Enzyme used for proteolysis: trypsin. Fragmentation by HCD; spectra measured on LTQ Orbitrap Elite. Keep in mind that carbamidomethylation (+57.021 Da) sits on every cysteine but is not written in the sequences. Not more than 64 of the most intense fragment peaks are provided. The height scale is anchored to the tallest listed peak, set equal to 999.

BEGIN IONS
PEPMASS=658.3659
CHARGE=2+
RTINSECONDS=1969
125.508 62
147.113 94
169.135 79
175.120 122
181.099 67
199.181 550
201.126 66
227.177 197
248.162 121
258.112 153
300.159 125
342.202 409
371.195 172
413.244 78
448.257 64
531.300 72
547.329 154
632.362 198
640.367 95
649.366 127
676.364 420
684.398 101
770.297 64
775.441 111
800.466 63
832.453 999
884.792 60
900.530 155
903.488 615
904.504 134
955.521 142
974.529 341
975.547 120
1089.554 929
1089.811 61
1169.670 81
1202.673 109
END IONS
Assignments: 175.12 (y1) | 199.18 (a2) | 201.13 (internal-VT) | 227.18 (b2) | 342.20 (b3) | 371.20 (internal-LDAA) | 413.24 (b4) | 448.26 (y4) | 547.33 (y5) | 640.37 (b7) | 649.37 (prec-H2O 2+) | 676.36 (y6) | 775.44 (y7) | 832.45 (y8) | 903.49 (y9) | 974.53 (y10) | 1089.55 (y11)
Shortlist:
* LLDAAGVEVTATR (confidence 0.99)
PTMs: none
Formula: C56H98N16O20
Calculated monoisotopic mass: 1314.7143 Da
Intensity explained: 73%
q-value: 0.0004
Neutral mass: 1314.717 Da
Order taken from the database: T10-T12